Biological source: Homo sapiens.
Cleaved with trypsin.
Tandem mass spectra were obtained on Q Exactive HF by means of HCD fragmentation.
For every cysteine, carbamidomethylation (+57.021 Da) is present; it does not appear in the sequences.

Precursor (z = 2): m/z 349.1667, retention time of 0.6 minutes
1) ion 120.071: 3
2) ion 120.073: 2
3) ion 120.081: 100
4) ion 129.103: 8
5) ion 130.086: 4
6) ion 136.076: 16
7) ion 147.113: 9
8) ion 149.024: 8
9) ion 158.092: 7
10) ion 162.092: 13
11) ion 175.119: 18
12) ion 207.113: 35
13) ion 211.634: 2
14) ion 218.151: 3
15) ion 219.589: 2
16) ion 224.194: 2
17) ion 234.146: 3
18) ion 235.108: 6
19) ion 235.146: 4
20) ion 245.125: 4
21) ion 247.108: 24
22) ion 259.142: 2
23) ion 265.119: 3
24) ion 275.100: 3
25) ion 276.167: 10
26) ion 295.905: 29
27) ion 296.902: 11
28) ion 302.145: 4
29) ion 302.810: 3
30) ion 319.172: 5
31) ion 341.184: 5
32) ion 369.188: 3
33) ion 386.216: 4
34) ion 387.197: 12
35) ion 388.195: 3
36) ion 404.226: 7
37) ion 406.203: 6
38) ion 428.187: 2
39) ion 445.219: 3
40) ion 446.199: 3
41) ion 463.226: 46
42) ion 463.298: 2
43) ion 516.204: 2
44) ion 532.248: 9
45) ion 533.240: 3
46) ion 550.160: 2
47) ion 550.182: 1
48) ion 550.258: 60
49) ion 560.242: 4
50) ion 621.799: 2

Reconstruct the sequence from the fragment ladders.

The precursor appears at m/z 349.1667 with charge 2+; its neutral mass is 696.319 Da.

y ladder, read from the C-terminal end, beginning with water plus a proton (19.018):
y1 175.119: +156.101 = R
y3 319.172: +144.053 = a gap consistent with G + S
y4 406.203: +87.031 = S
y5 463.226: +57.023 = G
y6 550.258: +87.032 = S
Delta (MH+ - last y): 147.07 = F

These singly charged ions give only part of the sequence: FSGS[144.053 Da]R.

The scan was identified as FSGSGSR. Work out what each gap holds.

Gap 144.053 -> GS (144.053)
Whole peptide: calculated 696.319 Da, measured 696.319.

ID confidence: 99%
Peak identities: {"175.119": "y1", "319.172": "y3", "406.203": "y4", "463.226": "y5", "550.258": "y6", "235.108": "b2", "158.092": "y1-NH3", "245.125": "y2-NH3", "302.145": "y3-NH3", "388.195": "y4-H2O", "445.219": "y5-H2O", "446.199": "y5-NH3", "532.248": "y6-H2O", "207.113": "a2", "120.081": "imm(F)"}